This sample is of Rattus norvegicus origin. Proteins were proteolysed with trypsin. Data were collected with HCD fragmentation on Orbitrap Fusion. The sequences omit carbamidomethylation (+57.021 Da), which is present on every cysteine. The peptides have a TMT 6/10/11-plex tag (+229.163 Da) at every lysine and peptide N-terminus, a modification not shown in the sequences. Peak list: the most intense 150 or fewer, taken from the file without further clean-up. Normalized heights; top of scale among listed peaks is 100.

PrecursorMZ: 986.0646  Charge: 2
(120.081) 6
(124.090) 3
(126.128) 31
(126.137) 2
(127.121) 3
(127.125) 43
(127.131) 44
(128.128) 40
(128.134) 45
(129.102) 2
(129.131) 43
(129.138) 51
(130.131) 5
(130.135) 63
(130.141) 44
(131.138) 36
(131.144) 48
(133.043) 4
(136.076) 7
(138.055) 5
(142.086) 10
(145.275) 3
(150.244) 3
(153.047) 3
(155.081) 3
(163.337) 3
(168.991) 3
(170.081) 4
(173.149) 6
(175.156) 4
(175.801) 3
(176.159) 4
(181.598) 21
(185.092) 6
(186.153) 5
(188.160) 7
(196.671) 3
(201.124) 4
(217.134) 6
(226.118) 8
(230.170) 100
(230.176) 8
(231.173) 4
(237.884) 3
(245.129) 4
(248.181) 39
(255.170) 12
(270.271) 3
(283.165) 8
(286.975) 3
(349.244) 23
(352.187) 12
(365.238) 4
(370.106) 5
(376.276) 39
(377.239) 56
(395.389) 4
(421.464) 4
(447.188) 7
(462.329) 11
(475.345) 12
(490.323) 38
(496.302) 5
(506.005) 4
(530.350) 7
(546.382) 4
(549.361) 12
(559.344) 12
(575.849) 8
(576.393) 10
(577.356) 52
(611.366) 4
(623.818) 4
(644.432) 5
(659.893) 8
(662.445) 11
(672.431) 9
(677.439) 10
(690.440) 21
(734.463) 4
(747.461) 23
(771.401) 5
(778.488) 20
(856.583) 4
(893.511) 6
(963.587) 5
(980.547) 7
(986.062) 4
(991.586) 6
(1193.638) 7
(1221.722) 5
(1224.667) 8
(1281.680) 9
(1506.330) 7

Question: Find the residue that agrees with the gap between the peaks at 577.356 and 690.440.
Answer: The observed gap, 113.084, agrees with the residue mass of leucine or isoleucine (L/I), 113.084.

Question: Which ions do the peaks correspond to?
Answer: 376.276: y1 +K | 475.345: y2 +V | 576.393: y3 +T | 677.439: y4 +T | 778.488: y5 +T | 893.511: y6 +D | 980.547: y7 +S | 1224.667: y9 +PF | 1281.680: y10 +G | 377.239: b1 +F | 490.323: b2 +L | 577.356: b3 +S | 690.440: b4 +L | 747.461: b5 +G | 991.586: b7 +PF | 1193.638: b9 +SD | 559.344: b3-H2O | 672.431: b4-H2O | 349.244: a1 | 462.329: a2 | 549.361: a3 | 662.445: a4 | 963.587: a7 | 986.062: p^2 | 155.081: int(GP) | 201.124: int(LS) | 217.134: int(PF-CO) | 245.129: int(PF) | 447.188: int(PFSD) | 120.081: imm(F) | 230.170: cleaved tag | 126.128: reporter ion | 126.137: reporter ion | 127.121: reporter ion | 127.125: reporter ion | 127.131: reporter ion | 128.128: reporter ion | 128.134: reporter ion | 129.131: reporter ion | 129.138: reporter ion | 130.131: reporter ion | 130.135: reporter ion | 130.141: reporter ion | 131.138: reporter ion | 131.144: reporter ion | 231.173: cleaved tag 13C

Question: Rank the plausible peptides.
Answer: FLSLGPFSDTTTVK
ID confidence: very high

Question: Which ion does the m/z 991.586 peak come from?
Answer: The peak at m/z 991.586 is b7: the first 7 residues (FLSLGPF), charge 1+.

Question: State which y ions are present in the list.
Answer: y1, y2, y3, y4, y5, y6, y7, y9 and y10.

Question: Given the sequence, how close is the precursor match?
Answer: The computed m/z is 986.0638; the error is therefore +0.8 ppm.